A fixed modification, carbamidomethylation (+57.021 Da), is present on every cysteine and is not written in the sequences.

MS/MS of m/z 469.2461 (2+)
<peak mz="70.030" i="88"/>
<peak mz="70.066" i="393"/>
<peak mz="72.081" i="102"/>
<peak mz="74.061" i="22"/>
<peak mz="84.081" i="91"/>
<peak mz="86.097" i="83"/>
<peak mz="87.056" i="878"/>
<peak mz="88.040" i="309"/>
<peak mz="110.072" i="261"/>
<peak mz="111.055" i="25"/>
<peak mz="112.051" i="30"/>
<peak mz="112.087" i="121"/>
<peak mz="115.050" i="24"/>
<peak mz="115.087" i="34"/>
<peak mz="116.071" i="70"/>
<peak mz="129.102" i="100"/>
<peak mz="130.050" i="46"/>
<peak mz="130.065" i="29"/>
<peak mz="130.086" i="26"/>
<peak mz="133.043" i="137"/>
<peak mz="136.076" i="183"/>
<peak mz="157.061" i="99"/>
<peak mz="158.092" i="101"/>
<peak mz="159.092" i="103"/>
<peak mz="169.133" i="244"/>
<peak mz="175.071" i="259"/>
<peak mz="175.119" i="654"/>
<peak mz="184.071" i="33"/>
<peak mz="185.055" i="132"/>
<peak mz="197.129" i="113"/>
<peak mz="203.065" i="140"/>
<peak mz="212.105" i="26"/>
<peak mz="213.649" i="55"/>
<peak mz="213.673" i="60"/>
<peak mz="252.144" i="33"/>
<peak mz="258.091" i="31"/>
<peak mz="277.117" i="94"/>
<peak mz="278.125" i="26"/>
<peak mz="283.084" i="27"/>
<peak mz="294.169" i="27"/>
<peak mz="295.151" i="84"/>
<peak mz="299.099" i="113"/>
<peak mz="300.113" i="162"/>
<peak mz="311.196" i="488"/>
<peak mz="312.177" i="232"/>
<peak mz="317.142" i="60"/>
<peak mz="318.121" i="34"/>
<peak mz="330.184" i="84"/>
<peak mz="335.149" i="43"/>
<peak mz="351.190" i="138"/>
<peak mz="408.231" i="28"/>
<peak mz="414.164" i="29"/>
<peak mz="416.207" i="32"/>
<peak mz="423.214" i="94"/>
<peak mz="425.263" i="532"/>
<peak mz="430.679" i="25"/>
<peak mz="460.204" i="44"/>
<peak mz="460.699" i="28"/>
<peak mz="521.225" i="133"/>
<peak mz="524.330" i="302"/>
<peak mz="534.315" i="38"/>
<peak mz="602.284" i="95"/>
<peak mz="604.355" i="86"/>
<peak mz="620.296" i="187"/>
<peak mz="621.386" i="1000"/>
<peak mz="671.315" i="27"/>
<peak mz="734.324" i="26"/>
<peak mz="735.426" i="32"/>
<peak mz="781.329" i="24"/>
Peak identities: y1 +R (175.119); y2 +H (312.177); y3 +I (425.263); y4 +V (524.330); y5 +P (621.386); y5²⁺ (311.196); y6 +N (735.426); b2 +DS (203.065); b4 +NP (414.164); y1-NH3 (158.092); y2-H2O (294.169); y2-NH3 (295.151); y3-NH3 (408.231); y5-NH3 (604.355); b2-H2O (185.055); b3-H2O (299.099); a1 (88.040); a2 (175.071); PV-CO internal (169.133); PV internal (197.129); NP internal (212.105); immonium P (70.066); immonium V (72.081); immonium L/I (86.097); immonium N (87.056); immonium H (110.072); immonium R-NH3 (112.087)
Best hit: DSNPVIHR [near certain, 99%]
PTMs: none
Molecular formula: C39H64N14O13
Mass error: -0.1 ppm
Order taken from the database: D1-S2

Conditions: Organism: Dreissena polymorpha. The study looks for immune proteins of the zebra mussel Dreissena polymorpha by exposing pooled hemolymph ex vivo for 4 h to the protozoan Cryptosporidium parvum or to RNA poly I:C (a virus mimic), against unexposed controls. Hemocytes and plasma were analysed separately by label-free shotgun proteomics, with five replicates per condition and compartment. enzyme=trypsin. Instrument used: Q Exactive HF.